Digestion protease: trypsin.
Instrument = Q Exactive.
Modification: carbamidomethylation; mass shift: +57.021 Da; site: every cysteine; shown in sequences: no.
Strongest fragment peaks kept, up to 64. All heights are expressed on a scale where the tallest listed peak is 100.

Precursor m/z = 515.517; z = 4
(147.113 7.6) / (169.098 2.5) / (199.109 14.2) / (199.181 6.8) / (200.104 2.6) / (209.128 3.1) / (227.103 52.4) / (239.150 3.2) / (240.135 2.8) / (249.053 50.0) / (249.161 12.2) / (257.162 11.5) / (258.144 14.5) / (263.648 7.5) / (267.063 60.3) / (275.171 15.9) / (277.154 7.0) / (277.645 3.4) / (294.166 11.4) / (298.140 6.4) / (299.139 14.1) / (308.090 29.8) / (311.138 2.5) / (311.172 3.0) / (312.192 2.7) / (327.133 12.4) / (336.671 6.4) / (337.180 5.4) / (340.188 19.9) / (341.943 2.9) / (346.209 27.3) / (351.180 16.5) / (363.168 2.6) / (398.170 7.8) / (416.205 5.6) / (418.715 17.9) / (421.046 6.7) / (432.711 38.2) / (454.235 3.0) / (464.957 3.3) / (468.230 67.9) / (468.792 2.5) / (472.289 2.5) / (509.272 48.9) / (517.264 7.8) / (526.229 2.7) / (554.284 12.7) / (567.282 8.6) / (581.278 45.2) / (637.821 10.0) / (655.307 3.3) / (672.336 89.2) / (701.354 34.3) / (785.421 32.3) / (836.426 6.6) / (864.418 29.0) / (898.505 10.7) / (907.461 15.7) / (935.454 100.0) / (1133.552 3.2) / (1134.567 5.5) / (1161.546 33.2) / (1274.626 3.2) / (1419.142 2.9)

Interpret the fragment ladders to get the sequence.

Precursor neutral mass is 2058.039 Da (m/z 515.517, charge state 4+).

The y series goes from the C-terminus, and its starting value is water plus a proton (19.018):
y1 147.113: +128.095 = K
y2 275.171: +128.058 = Q
y3 346.209: +71.038 = A
y4 509.272: +163.063 = Y
y5 672.336: +163.064 = Y
y6 785.421: +113.085 = L/I
y7 898.505: +113.084 = L/I
Step from the last y ion to MH+: 1160.54 = a gap, not read here

b series, N-terminal residue first, counted from a proton (1.007):
b2 294.166: +293.159 = tentatively H + R, order unknown
b4 554.284: +260.118 = tentatively L/I + M(+15.99), or P + Y, order unknown
b5 701.354: +147.070 = F
b6 864.418: +163.064 = Y
b7 935.454: +71.036 = A
b9 1161.546: +226.092 = tentatively E + P, order unknown
b10 1274.626: +113.080 = L/I

Putting the steps together: {293.159}{260.118}FYA{226.092}LLYYAQK. This is not a full sequence. Any L could be I.

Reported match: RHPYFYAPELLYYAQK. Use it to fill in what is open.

The gap of 293.159 is RH, calculated 293.160.
The gap of 260.118 is PY, calculated 260.116.
The gap of 226.092 is PE, calculated 226.095.
Total: 2058.036 Da calculated, 2058.039 Da from the precursor.

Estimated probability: 99%
Peaks accounted for:
147.113 → y1
275.171 → y2
346.209 → y3
509.272 → y4
672.336 → y5
336.671 → y5^2+
785.421 → y6
898.505 → y7
294.166 → b2
554.284 → b4
277.645 → b4^2+
701.354 → b5
351.180 → b5^2+
864.418 → b6
432.711 → b6^2+
935.454 → b7
468.230 → b7^2+
1161.546 → b9
581.278 → b9^2+
1274.626 → b10
637.821 → b10^2+
257.162 → y2-H2O
258.144 → y2-NH3
655.307 → y5-NH3
836.426 → a6
907.461 → a7
1133.552 → a9
169.098 → internal-AP
199.109 → internal-PE-CO
200.104 → internal-AQ
227.103 → internal-PE
249.161 → internal-LY-CO
277.154 → internal-LY
298.140 → internal-APE
299.139 → internal-YY-CO
311.138 → internal-YF
327.133 → internal-YY
340.188 → internal-PEL
363.168 → internal-YAQ
398.170 → internal-YYA
526.229 → internal-YYAQ